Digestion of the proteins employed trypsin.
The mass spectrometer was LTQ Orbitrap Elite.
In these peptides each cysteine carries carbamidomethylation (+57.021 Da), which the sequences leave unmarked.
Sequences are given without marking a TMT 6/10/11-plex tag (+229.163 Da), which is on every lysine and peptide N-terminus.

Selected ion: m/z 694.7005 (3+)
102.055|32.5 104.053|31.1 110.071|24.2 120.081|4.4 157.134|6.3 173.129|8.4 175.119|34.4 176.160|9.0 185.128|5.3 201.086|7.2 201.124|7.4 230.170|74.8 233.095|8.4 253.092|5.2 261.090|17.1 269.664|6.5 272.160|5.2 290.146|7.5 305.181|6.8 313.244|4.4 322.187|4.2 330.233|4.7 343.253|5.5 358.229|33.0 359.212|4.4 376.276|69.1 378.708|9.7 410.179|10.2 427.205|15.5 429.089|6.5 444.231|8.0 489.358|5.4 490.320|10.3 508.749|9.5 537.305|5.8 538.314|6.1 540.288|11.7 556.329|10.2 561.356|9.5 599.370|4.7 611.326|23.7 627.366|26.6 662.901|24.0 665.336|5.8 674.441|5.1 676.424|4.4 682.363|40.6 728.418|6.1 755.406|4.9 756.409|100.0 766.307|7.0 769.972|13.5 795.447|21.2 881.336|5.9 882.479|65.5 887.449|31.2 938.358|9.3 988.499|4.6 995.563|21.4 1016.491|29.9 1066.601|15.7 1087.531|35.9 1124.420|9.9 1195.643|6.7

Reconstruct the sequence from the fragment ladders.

The neutral mass of the precursor (m/z 694.7005, 3+) is 2081.080 Da.

y-ion ladder, read starting at the C-terminus, from H2O plus a proton (19.018):
y1 175.119: +156.101 = R
y2 290.146: +115.027 = D
y3 427.205: +137.059 = H
y4 540.288: +113.083 = L/I
y5 611.326: +71.038 = A
y6 682.363: +71.037 = A
y7 795.447: +113.084 = L/I
y8 882.479: +87.032 = S
y9 995.563: +113.084 = L/I
y10 1066.601: +71.038 = A
y11 1195.643: +129.042 = E
Intact peptide (MH+) less the final y ion: 886.44 = residues left unassigned

The b-ion series, read from the N-terminus, with a start of 1.007 (one proton):
b1 358.229: +357.222 = Q with the terminal +229.16
b3 556.329: +198.100 = maybe P + T; order not shown
b4 627.366: +71.037 = A
b5 756.409: +129.043 = E
b6 887.449: +131.040 = M
b7 1016.491: +129.042 = E
b8 1087.531: +71.040 = A

Sequence with mass gaps: Q<198.100>AEMEALSLAALHDR. L = Leu or Ile.

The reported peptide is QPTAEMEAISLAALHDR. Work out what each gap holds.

198.100: PT, 198.100 by calculation
Calculated mass 2081.078 Da; observed 2081.080 Da.

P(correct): 0.99
Fragment annotation:
102.055,immonium E
104.053,immonium M
110.071,immonium H
157.134,AI-CO internal
173.129,IS-CO internal
175.119,y1
185.128,AI internal
201.086,AE internal
201.124,IS internal
230.170,intact tag
233.095,EM-CO internal
253.092,HD internal
261.090,EM internal
272.160,AIS internal
290.146,y2
322.187,ALH internal
330.233,a1
358.229,b1
410.179,y3-NH3
427.205,y3
538.314,b3-H2O
540.288,y4
556.329,b3
599.370,a4
611.326,y5
627.366,b4
665.336,y6-NH3
682.363,y6
728.418,a5
756.409,b5
795.447,y7
882.479,y8
887.449,b6
988.499,a7
995.563,y9
1016.491,b7
1066.601,y10
1087.531,b8
1195.643,y11